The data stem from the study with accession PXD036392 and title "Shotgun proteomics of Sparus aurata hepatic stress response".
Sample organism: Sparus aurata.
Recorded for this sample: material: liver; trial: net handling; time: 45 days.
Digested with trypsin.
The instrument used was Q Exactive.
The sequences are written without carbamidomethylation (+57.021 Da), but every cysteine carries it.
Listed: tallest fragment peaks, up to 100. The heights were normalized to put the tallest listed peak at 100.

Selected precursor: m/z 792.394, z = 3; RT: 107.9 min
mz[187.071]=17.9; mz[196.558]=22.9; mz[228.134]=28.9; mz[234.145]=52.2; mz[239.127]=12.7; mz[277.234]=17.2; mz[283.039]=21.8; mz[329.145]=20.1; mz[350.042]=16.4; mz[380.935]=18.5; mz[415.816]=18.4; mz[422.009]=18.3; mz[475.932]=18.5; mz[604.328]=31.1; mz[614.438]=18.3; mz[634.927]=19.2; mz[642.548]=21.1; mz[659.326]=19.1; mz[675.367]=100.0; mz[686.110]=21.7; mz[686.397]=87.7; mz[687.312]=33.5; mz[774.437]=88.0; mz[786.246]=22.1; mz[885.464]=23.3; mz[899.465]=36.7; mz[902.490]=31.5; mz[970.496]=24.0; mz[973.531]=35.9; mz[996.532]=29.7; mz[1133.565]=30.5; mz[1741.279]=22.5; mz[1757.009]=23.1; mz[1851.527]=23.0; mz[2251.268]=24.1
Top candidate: LGGEVACLVAGTNCAQVAEQISK, 0.99
Modified residues: only the fixed ones; Chemical formula: C98H167N29O35S2; Theoretical neutral mass: 2374.1621 Da; Cleavages seen: 11 of 22; Protein: Electron transfer flavoprotein subunit alpha, mitochondrial (ETFA, A0A671XRW6); Location: 107-129; Taxon: Sparus aurata; Observed mass: 2374.160 Da; Order not fixed by the main ion series: L1-G3, E4-C7, L8-V9, G11-N13, E19-I21, S22-K23
Identified fragments: int GE (187.071), b3 (228.134), y2 (234.145), int AEQ (329.145), y5 (604.328), y6 (675.367), b7 (687.312), y7 (774.437), y8-17 (885.464), b9 (899.465), y8 (902.490), b10 (970.496), y9 (973.531), y10 (1133.565)